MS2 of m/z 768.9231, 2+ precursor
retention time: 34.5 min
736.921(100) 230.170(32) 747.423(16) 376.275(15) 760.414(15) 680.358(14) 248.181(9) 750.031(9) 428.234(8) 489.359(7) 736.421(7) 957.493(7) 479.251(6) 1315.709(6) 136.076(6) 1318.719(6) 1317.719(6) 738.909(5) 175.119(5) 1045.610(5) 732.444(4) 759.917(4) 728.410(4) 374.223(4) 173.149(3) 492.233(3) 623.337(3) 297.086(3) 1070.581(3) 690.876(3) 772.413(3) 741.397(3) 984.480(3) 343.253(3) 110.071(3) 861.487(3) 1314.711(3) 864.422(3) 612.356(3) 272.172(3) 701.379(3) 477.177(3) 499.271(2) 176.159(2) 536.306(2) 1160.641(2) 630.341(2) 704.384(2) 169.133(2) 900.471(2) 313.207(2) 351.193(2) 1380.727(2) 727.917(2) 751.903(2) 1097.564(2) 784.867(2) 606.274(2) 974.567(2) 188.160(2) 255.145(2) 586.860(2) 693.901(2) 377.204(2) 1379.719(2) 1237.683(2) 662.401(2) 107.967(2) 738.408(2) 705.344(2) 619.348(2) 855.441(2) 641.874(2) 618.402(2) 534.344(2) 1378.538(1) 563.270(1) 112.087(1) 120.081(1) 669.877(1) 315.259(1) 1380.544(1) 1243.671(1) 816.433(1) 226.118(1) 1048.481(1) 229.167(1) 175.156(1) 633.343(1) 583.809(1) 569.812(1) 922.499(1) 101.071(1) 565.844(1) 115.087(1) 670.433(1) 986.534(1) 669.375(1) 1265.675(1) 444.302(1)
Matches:
1. [+229.1629]-M[+15.9949]DALENQ[+0.9840]LK[+229.1629]	0.90
Modified residues: a TMT 6/10/11-plex tag on the N-terminus, oxidation on M1, deamidation on Q7 and a TMT 6/10/11-plex tag on K9 | From protein: Tropomyosin (A4URH3) | Residues: 141-149 | Precursor neutral mass: 1535.832 Da | Order taken from the database: none
Annotation: tag ion = 230.170, y1 = 376.275, b1 = 377.204, b2-CH4SO = 428.234, y2 = 489.359, b2 = 492.233, b3-CH4SO = 499.271, b3 = 563.270, b4-CH4SO = 612.356, y3 = 618.402, y4 = 732.444, parent-CH4SO(2+) = 736.921, b5-CH4SO = 741.397, parent-H2O(2+) = 759.917, parent-NH3(2+) = 760.414, b6-CH4SO = 855.441, y5 = 861.487, y6 = 974.567, b7-CH4SO = 984.480, y7 = 1045.610, b7 = 1048.481, b8-CH4SO = 1097.564, y8 = 1160.641

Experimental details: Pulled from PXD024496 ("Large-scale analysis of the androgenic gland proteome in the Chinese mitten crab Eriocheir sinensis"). The sample material stems from Eriocheir sinensis. Androgenic glands ground in liquid nitrogen, sonicated in lysis buffer, proteins digested; peptides likely fractionated and analysed by LC-MS/MS on a Q Exactive HF. Conditions of this sample: material: androgenic gland. Cleavage enzyme: trypsin. Acquisition: HCD on Q Exactive HF.